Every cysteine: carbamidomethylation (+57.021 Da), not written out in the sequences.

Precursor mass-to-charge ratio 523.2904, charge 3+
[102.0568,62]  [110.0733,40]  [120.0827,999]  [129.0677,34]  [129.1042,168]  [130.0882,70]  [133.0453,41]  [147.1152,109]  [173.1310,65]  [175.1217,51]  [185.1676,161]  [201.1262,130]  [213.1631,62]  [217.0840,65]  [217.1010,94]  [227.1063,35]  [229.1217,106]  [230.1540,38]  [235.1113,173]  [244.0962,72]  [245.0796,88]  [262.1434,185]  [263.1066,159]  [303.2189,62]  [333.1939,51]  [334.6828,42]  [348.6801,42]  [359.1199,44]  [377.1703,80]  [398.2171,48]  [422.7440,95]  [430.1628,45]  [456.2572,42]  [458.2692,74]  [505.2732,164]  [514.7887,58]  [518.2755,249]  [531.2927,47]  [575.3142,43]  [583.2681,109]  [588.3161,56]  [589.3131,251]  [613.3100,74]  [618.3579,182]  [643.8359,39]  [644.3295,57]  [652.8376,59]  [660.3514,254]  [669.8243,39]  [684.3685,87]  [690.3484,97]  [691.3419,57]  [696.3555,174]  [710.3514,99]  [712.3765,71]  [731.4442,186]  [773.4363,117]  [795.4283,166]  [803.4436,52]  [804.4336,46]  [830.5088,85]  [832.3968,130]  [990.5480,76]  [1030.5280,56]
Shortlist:
1. PNHYAIVLAAGQGTR (0.99)
PTMs: none
Backbone bonds with an ion: 8 of 14
Protein: Bifunctional protein GlmU (glmU, A0A1D2LGS4)
Organism: Brochothrix thermosphacta
Neutral mass: 1566.849 Da
Residues the ladder does not order: P1-A5, G11-Q12, G13-T14
Peak annotations:
[102.0568,62][unknown]  [110.0733,40][immonium H]  [120.0827,999][unknown]  [129.0677,34][unknown]  [129.1042,168][unknown]  [130.0882,70][unknown]  [133.0453,41][unknown]  [147.1152,109][unknown]  [173.1310,65][unknown]  [175.1217,51][y1]  [185.1676,161][unknown]  [201.1262,130][unknown]  [213.1631,62][unknown]  [217.0840,65][unknown]  [217.1010,94][unknown]  [227.1063,35][unknown]  [229.1217,106][unknown]  [230.1540,38][unknown]  [235.1113,173][unknown]  [244.0962,72][unknown]  [245.0796,88][unknown]  [262.1434,185][unknown]  [263.1066,159][unknown]  [303.2189,62][unknown]  [333.1939,51][y3]  [334.6828,42][unknown]  [348.6801,42][b6(2+)]  [359.1199,44][unknown]  [377.1703,80][unknown]  [398.2171,48][b7(2+)]  [422.7440,95][unknown]  [430.1628,45][unknown]  [456.2572,42][unknown]  [458.2692,74][unknown]  [505.2732,164][unknown]  [514.7887,58][unknown]  [518.2755,249][y5]  [531.2927,47][unknown]  [575.3142,43][unknown]  [583.2681,109][b5]  [588.3161,56][unknown]  [589.3131,251][y6]  [613.3100,74][unknown]  [618.3579,182][unknown]  [643.8359,39][unknown]  [644.3295,57][unknown]  [652.8376,59][unknown]  [660.3514,254][y7]  [669.8243,39][unknown]  [684.3685,87][unknown]  [690.3484,97][unknown]  [691.3419,57][unknown]  [696.3555,174][b6]  [710.3514,99][unknown]  [712.3765,71][unknown]  [731.4442,186][unknown]  [773.4363,117][y8]  [795.4283,166][b7]  [803.4436,52][unknown]  [804.4336,46][unknown]  [830.5088,85][unknown]  [832.3968,130][unknown]  [990.5480,76][unknown]  [1030.5280,56][unknown]
Likely co-fragmented peptide: FDENACVIIKDDK [z=3] - y1 147.12, y2 262.14, b2 263.11, y3 377.17, y5 618.36, y6 731.44, y7 830.51, y8 990.55

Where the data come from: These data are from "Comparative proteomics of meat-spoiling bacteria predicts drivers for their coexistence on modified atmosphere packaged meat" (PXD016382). Experimental condition: material: bacterial cells; medium: meat simulation medium; time: exponential growth phase. Proteins were subjected to digestion with trypsin. Recorded with HCD fragmentation (instrument: Q Exactive HF-X).